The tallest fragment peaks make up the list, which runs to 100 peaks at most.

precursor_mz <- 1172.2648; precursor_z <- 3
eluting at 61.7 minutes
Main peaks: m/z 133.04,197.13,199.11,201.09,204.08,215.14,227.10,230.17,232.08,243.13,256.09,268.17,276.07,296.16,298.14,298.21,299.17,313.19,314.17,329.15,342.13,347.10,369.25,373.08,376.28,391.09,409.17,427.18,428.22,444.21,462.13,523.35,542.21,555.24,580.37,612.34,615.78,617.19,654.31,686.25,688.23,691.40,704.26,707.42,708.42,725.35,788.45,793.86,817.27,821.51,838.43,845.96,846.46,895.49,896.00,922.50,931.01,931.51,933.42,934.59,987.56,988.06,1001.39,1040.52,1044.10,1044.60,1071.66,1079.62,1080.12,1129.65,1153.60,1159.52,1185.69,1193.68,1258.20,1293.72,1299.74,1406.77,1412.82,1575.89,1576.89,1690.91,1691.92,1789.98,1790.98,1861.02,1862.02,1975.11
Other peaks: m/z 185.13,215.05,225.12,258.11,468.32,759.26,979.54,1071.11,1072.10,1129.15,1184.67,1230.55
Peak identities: {"y1 +K[TMT6plex]": 376.28, "y2 +F": 523.35, "y3 +G": 580.37, "y4 +Q": 708.42, "y5 +L": 821.51, "y6 +L": 934.59, "y7 +H": 1071.66, "y8 +N": 1185.69, "y9 +N": 1299.74, "y10 +L": 1412.82, "y11 +Y": 1575.89, "y11^2": 788.45, "y12 +D": 1690.91, "y12^2": 845.96, "y13 +V": 1789.98, "y13^2": 895.49, "y14 +A": 1861.02, "y14^2": 931.01, "y15^2 +L": 987.56, "y16^2 +L": 1044.10, "y17^2 +A": 1079.62, "y18^2 +V": 1129.15, "b2 +EL": 243.13, "b3 +A": 314.17, "b6 +C[Carbamidomethyl]DD": 704.26, "b9 +PEA": 1001.39, "y4-NH3": 691.40, "y14-NH3^2": 922.50, "y17-NH3^2": 1071.11, "y19-NH3^2": 1184.67, "b2-H2O": 225.12, "b3-H2O": 296.16, "b6-H2O": 686.25, "a2": 215.14, "internal-LA": 185.13, "internal-PE-CO": 199.11, "internal-EA": 201.09, "internal-AC[Carbamidomethyl]-CO": 204.08, "internal-PE": 227.10, "internal-AC[Carbamidomethyl]": 232.08, "internal-EQ": 258.11, "internal-C[Carbamidomethyl]D": 276.07, "internal-PEA": 298.14, "internal-ALL": 298.21, "internal-QVA": 299.17, "internal-AEQ": 329.15, "internal-DPE": 342.13, "internal-AC[Carbamidomethyl]D": 347.10, "internal-ALLA": 369.25, "internal-C[Carbamidomethyl]DD": 391.09, "internal-PEAE": 427.18, "internal-AEQV": 428.22, "internal-AC[Carbamidomethyl]DD": 462.13, "internal-PEAEQ": 555.24, "internal-PEAEQV": 654.31, "immonium C(cam)": 133.04, "tag ion": 230.17, "y12^2 isotope": 846.46, "y13^2 isotope": 896.00, "y14^2 isotope": 931.51, "y15^2 isotope": 988.06, "y16^2 isotope": 1044.60, "y17^2 isotope": 1080.12, "y18^2 isotope": 1129.65, "y11 isotope": 1576.89, "y12 isotope": 1691.92, "y13 isotope": 1790.98, "y14 isotope": 1862.02}
Likeliest peptide: ELAC[Carbamidomethyl]DDPEAEQVALLAVDYLNNHLLQGFK[TMT6plex]
Probability correct: 0.99
Modifications: carbamidomethylation on C4 and a TMT 6/10/11-plex tag on K29 | Theoretical neutral mass: 3513.7653 Da | Precursor mass error: +2.1 ppm | Intensity explained: 82% | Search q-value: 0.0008 | Source protein: Alpha-2-HS-glycoprotein (Ahsg, P29699) | Species: Mus musculus | Residues the ladder does not order: E1-L2, C4-D6, P7-A9, E10-Q11

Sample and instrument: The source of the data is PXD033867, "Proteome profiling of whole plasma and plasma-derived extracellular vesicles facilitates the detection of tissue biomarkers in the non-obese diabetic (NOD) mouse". This one is from Mus musculus. Plasma depleted of albumin, transferrin and IgG, TMT 10-plex labelled, peptides fractionated by HiRIEF (IPG 3-10), then LC-MS/MS on Q Exactive HF. Sample conditions: strain: NOD; fraction: HiRIEF fraction 02. The digest was prepared with trypsin. Which instrument and fragmentation? Q Exactive HF and HCD.